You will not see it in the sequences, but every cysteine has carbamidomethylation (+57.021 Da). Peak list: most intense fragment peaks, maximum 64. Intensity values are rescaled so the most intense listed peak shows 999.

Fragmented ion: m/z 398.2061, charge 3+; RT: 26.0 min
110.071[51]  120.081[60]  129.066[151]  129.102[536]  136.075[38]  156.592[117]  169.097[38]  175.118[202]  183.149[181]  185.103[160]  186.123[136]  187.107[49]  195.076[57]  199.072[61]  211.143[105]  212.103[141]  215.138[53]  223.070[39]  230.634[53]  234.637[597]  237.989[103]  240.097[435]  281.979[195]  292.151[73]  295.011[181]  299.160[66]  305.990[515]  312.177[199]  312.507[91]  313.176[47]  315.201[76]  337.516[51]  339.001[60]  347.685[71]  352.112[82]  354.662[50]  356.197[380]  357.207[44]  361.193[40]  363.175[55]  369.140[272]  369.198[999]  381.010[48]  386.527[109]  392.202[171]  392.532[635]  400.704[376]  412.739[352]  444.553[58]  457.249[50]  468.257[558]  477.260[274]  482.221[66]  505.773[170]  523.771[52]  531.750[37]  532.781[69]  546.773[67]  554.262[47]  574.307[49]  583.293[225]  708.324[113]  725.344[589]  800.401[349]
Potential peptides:
  [Gln->pyro-Glu]-QQELKDVGHR (prob. 99%)
Modifications: cyclisation to pyroglutamate on the N-terminus
Mass error: -2.6 ppm
Share of listed intensity explained: 62%
Protein: Catenin alpha-1 (CTNNA1, P35221)
Protein positions: 195-204
Species: Homo sapiens
Stretches of unproven order: none
Annotated peaks:
110.071 Imm-H
156.592 y2++
175.118 y1
185.103 y3++
212.103 a2
223.070 b2-NH3
234.637 y4++
240.097 b2
292.151 y5++
312.177 y2
347.685 y6-NH3++
352.112 b3-NH3
354.662 b6-NH3++
356.197 y6++
361.193 y9+++
363.175 b6++
369.140 b3
369.198 y3
392.202 p-H2O+++
392.532 p-NH3+++
412.739 y7++
468.257 y8-H2O++
477.260 y8++
482.221 b4
532.781 y9-NH3++
583.293 y5
708.324 b6-NH3
725.344 b6

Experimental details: Sample species: Homo sapiens. Proteolytic enzyme: trypsin. Fragmentation = HCD.